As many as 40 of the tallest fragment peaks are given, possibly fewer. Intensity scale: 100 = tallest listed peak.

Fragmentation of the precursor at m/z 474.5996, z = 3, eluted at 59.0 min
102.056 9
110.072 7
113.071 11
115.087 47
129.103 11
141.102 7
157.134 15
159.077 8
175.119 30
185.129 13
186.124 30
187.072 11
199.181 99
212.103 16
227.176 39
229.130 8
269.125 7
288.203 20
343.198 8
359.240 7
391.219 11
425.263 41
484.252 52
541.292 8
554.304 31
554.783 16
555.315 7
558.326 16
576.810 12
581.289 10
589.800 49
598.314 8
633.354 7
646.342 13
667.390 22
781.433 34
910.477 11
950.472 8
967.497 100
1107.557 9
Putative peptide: ILAR(cit)GENLEHLR, 0.99
Mods: citrullination on R4 | Monoisotopic mass: 1420.7787 Da | Precursor mass error: -1.2 ppm | Backbone bonds with an ion: 9 of 11 | Protein: Vesicle-associated membrane protein 8 (VAMP8, Q9BV40) | Protein positions: 34-45 | Residues whose order the peaks leave open: A3-R4
Ion assignments:
immonium E: 102.056
immonium H: 110.072
int LA-CO: 157.134
int GE-CO: 159.077
y(1)+: 175.119
int LA: 185.129
int GE: 187.072
a(2)+: 199.181
b(2)+: 227.176
int AR(cit): 229.130
y(2)+: 288.203
y(6)++: 391.219
y(3)+: 425.263
y(8)++: 484.252
y(4)+: 554.304
y(10)-NH3++: 589.800
y(10)++: 598.314
y(11)-NH3++: 646.342
y(5)+: 667.390
y(6)+: 781.433
y(7)+: 910.477
y(8)-NH3+: 950.472
y(8)+: 967.497
y(9)-NH3+: 1107.557

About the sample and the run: Sample from Homo sapiens. The sample: material: saliva; clinical group: healthy; fraction: 1. Enzymatic digestion was performed using trypsin. Fragmented using HCD.